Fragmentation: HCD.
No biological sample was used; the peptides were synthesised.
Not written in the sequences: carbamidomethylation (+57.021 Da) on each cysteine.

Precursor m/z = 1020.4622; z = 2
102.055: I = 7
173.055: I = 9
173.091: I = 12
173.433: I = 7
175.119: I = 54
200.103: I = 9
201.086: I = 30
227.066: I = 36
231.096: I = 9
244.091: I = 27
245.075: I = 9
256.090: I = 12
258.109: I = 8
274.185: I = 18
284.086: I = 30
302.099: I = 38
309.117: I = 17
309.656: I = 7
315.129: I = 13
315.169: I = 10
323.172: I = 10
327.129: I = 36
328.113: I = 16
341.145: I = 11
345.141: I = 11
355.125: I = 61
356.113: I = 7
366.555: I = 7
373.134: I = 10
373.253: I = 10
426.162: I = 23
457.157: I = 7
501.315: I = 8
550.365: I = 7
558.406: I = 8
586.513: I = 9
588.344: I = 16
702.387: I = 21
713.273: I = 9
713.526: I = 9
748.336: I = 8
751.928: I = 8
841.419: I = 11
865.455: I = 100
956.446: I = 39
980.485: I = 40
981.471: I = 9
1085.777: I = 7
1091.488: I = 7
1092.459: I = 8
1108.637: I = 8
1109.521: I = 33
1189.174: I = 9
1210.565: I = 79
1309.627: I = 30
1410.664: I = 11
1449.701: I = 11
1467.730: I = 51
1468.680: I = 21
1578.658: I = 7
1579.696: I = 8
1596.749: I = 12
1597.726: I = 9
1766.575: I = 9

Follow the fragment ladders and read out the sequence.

The 2+ precursor at m/z 1020.4622 corresponds to a neutral mass of 2038.910 Da.

y-ion ladder, read starting at the C-terminus, from H2O plus a proton (19.018):
y1 175.119: +156.101 = R
y2 274.185: +99.066 = V
y3 373.253: +99.068 = V
y4 501.315: +128.062 = Q
y5 588.344: +87.029 = S
y6 702.387: +114.043 = N
y7 865.455: +163.068 = Y
y8 980.485: +115.030 = D
y9 1109.521: +129.036 = E
y10 1210.565: +101.044 = T
y11 1309.627: +99.062 = V
y12 1410.664: +101.037 = T
Last y ion to whole peptide (MH+): 629.25 = unidentified residues

b fragments, read from the N-terminus, starting with one proton (1.007):
b2 245.075: +244.068 = a gap consistent with D + E
b3 302.099: +57.024 = G
b4 373.134: +71.035 = A

Given the precursor mass, the b ion at 373.134 and the y ion at 1410.664 break bonds that are 257.13 apart: a gap consistent with A + W, or E + K

That gives <gap 244.068>GA<gap 257.13>TVTEDYNSQVVR; these steps do not settle the rest.

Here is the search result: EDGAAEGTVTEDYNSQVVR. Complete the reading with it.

The gap of 244.068 is ED, calculated 244.070.
The gap of 257.13 is AEG, calculated 257.101.
The peptide's calculated mass is 2038.908 Da.

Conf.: confident
Explained peaks:
a(1) 102.055
internal-DG 173.055
internal-AE-CO 173.091
y(1) 175.119
internal-GAA 200.103
internal-AE 201.086
b(2)-H2O 227.066
internal-TE 231.096
internal-DGA 244.091
b(2) 245.075
internal-AEG 258.109
y(2) 274.185
b(3)-H2O 284.086
b(3) 302.099
internal-DGAA 315.129
a(4) 345.141
b(4)-H2O 355.125
b(4) 373.134
y(3) 373.253
b(5)-H2O 426.162
y(4) 501.315
y(5) 588.344
y(6) 702.387
b(8)-H2O 713.273
y(7) 865.455
y(8) 980.485
y(9) 1109.521
y(10) 1210.565
y(11) 1309.627
y(12) 1410.664
y(13)-H2O 1449.701
y(13) 1467.730
y(14)-NH3 1579.696
y(14) 1596.749